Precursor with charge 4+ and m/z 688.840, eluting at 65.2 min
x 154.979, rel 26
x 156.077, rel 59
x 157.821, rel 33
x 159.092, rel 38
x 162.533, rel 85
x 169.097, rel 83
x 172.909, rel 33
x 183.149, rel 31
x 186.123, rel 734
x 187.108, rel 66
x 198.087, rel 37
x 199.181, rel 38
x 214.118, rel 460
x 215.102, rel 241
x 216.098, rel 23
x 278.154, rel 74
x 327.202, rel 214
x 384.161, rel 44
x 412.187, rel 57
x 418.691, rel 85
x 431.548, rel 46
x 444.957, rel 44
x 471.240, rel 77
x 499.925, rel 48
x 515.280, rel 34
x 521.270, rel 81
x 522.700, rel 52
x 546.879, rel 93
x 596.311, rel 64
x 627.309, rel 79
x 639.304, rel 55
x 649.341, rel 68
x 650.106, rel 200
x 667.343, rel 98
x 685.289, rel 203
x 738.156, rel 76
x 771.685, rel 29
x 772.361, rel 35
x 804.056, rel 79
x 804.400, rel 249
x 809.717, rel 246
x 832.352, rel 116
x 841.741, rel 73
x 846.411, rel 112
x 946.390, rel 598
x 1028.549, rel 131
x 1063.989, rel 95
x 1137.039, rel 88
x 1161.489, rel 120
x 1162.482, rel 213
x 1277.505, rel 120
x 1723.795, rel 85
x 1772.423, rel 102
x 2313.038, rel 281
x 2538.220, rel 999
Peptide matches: {"NVIIWGNHSSTQYPDVHHAIVNNH": "highly likely, 90%"}
Mods: none
Calculated monoisotopic mass: 2751.3266 Da
Observed mass: 2751.331 Da
Termini: one end was not made by the enzyme
Annotation: 156.077 is y1; 159.092 is Imm-W; 186.123 is a2; 214.118 is b2; 327.202 is b3; 384.161 is y3; 471.240 is y8 2+; 596.311 is y5; 667.343 is y6; 771.685 is y20 3+; 772.361 is y13 2+; 804.400 is y7; 1063.989 is y19 2+; 2313.038 is y20

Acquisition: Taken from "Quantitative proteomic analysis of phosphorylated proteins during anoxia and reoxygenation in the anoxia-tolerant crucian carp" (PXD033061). The material is from Carassius carassius. Cleavage enzyme: trypsin. Data acquired on Q Exactive.